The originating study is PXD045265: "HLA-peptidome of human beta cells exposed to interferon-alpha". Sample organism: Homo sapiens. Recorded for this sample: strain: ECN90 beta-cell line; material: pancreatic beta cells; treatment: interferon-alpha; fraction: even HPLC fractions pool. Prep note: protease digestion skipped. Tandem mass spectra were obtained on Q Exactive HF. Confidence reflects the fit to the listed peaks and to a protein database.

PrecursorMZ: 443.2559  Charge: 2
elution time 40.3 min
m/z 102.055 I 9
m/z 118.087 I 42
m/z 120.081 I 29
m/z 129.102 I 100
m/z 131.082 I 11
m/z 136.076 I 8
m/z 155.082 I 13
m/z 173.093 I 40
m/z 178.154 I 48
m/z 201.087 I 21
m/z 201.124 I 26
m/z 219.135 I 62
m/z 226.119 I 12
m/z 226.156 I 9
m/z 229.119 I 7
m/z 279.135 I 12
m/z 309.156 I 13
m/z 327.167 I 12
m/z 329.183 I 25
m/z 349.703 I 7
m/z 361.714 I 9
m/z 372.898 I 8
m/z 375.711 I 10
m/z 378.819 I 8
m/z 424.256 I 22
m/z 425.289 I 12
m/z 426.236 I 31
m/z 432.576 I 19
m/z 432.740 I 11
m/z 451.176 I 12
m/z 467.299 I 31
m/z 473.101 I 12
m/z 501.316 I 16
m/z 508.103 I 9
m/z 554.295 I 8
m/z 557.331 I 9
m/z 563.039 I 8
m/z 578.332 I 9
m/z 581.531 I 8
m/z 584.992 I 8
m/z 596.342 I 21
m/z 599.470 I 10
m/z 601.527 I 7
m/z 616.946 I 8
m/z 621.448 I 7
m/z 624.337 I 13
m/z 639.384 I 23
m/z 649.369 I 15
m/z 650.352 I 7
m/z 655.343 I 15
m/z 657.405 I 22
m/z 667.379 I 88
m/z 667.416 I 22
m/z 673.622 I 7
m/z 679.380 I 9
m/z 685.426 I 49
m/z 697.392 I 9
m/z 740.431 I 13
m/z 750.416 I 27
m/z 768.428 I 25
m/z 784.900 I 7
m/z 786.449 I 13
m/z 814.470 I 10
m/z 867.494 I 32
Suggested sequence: AEKLPGATV
Estimated probability: 99%
Runners-up: none close
Calculated mass: 884.4967 Da
Precursor mass error: +0.6 ppm
Explained intensity: 52%
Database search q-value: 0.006
Protein's organism: Homo sapiens
Peak annotations: b7 667.379; y2 219.135; y7 685.426; y1 118.087; a2 173.093; y5-H2O 426.236; b8-H2O 750.416; y2-H2O 201.124; b3 329.183; b8 768.428; a7 639.384; y7-H2O 667.416; b4-H2O 424.256; b6 596.342; b2 201.087; b7-H2O 649.369; a8 740.431; internal PG 155.082; internal PGAT 327.167; internal PGA 226.119; b8-H2O++ 375.711; y8 814.470; b6-H2O 578.332; y6 557.331; imm. E 102.055; b7-NH3 650.352